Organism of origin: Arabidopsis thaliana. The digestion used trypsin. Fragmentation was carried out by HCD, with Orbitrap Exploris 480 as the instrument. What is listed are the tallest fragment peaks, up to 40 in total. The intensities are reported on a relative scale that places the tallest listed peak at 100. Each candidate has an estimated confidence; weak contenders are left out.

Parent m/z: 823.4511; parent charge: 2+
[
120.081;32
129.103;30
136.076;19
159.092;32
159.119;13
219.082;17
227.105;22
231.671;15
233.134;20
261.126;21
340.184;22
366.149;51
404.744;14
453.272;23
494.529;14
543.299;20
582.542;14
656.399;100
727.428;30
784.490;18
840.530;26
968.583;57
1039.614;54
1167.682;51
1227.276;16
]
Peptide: FAM[Oxidation]LGAAGAIAPEILGK
Confidence: very likely, 90%
Modified residues: oxidation on M3
Formula: C75H124N18O21S
Calculated mass: 1644.8909 Da
Precursor error: -2.0 ppm
Intensity explained: 73%
Backbone bonds with an ion: 7 of 16
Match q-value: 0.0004
Order taken from the database: F1-M3, G5-A6, G8-A9, P12-K17
Peaks accounted for: 120.081 is Imm-F | 129.103 is y1-H2O | 219.082 is internal-AM[Oxidation] | 227.105 is internal-PE | 233.134 is internal-M[Oxidation]L-CO | 261.126 is internal-M[Oxidation]L | 366.149 is b3 | 453.272 is internal-PEIL | 656.399 is y6 | 727.428 is y7 | 840.530 is y8 | 968.583 is y10 | 1039.614 is y11 | 1167.682 is y13